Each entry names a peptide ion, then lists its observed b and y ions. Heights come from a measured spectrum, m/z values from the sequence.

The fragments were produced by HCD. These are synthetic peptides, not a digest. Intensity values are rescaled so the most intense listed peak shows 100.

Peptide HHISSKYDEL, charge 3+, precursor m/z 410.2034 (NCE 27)
pic 275.125 / 100 (b2)
pic 132.102 / 57 (y1)
pic 484.733 / 30 (b8^2)
pic 388.209 / 28 (b3)
pic 238.124 / 25 (b4^2)
pic 549.254 / 20 (b9^2)
pic 427.219 / 13 (b7^2)
pic 475.241 / 12 (b4)
pic 562.273 / 12 (b5)
pic 690.368 / 9 (b6)
pic 754.362 / 9 (y6)
pic 841.394 / 8 (y7)
pic 345.688 / 6 (b6^2)
pic 138.066 / 5 (b2^2)
pic 667.330 / 4 (y5)
pic 853.432 / 3 (b7)
pic 194.608 / 2 (b3^2)

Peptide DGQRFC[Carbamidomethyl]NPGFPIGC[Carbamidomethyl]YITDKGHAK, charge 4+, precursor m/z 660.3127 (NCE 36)
pic 730.372 / 100 (y13^2)
pic 147.113 / 57 (y1)
pic 878.357 / 50 (b7)
pic 625.303 / 43 (y11^2)
pic 756.400 / 37 (y7)
pic 487.250 / 26 (y13^3)
pic 540.325 / 25 (y5)
pic 516.719 / 23 (b9^2)
pic 681.845 / 22 (y12^2)
pic 869.484 / 20 (y8)
pic 803.906 / 18 (y14^2)
pic 218.150 / 17 (y2)
pic 412.230 / 17 (y4)
pic 655.352 / 16 (y6)
pic 764.314 / 15 (b6)
pic 1249.599 / 15 (y11)
pic 439.682 / 13 (b7^2)
pic 880.943 / 11 (y16^2)
pic 832.417 / 10 (y15^2)
pic 596.793 / 9 (y10^2)
pic 604.284 / 9 (b5)
pic 355.209 / 8 (y3)
pic 590.254 / 7 (b10^2)
pic 457.215 / 6 (b4)
pic 1179.500 / 6 (b10)
pic 173.056 / 3 (b2)
pic 488.209 / 3 (b8^2)

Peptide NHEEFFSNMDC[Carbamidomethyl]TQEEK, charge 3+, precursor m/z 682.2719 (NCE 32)
pic 657.263 / 100 (b5)
pic 909.362 / 95 (y7)
pic 794.335 / 60 (y6)
pic 510.194 / 53 (b4)
pic 804.331 / 41 (b6)
pic 634.304 / 39 (y5)
pic 252.109 / 38 (b2)
pic 1005.406 / 28 (b8)
pic 147.113 / 24 (y1)
pic 891.363 / 24 (b7)
pic 1040.402 / 23 (y8)
pic 381.152 / 21 (b3)
pic 276.155 / 17 (y2)
pic 405.198 / 16 (y3)
pic 533.257 / 16 (y4)
pic 1154.445 / 12 (y9)
pic 1241.477 / 8 (y10)
pic 397.671 / 5 (y6^2)
pic 446.185 / 5 (b7^2)
pic 402.669 / 4 (b6^2)
pic 1136.447 / 4 (b9)
pic 520.705 / 3 (y8^2)
pic 568.727 / 3 (b9^2)
pic 1251.474 / 3 (b10)
pic 455.185 / 2 (y7^2)

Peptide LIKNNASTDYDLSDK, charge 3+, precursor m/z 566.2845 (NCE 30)
pic 855.373 / 100 (y7)
pic 740.346 / 92 (y6)
pic 577.283 / 79 (y5)
pic 956.421 / 73 (y8)
pic 349.172 / 56 (y3)
pic 462.256 / 53 (y4)
pic 735.839 / 39 (y13^2)
pic 227.175 / 37 (b2)
pic 147.113 / 30 (y1)
pic 654.393 / 27 (b6)
pic 1043.453 / 24 (y9)
pic 262.140 / 18 (y2)
pic 792.381 / 14 (y14^2)
pic 469.313 / 13 (b4)
pic 1114.490 / 12 (y10)
pic 371.216 / 9 (b7^2)
pic 478.714 / 9 (y8^2)
pic 583.356 / 9 (b5)
pic 1228.533 / 8 (y11)
pic 327.700 / 6 (b6^2)
pic 370.677 / 5 (y6^2)

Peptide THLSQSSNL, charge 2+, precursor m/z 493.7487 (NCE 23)
pic 855.396 / 100 (b8)
pic 741.353 / 56 (b7)
pic 246.145 / 55 (y2)
pic 654.321 / 48 (b6)
pic 567.289 / 46 (b5)
pic 132.102 / 43 (y1)
pic 327.664 / 20 (b6^2)
pic 428.201 / 19 (b8^2)
pic 352.198 / 18 (b3)
pic 239.114 / 14 (b2)
pic 439.230 / 12 (b4)
pic 333.177 / 10 (y3)
pic 371.180 / 9 (b7^2)
pic 284.148 / 5 (b5^2)
pic 443.225 / 2 (y8^2)
pic 635.299 / 2 (y6)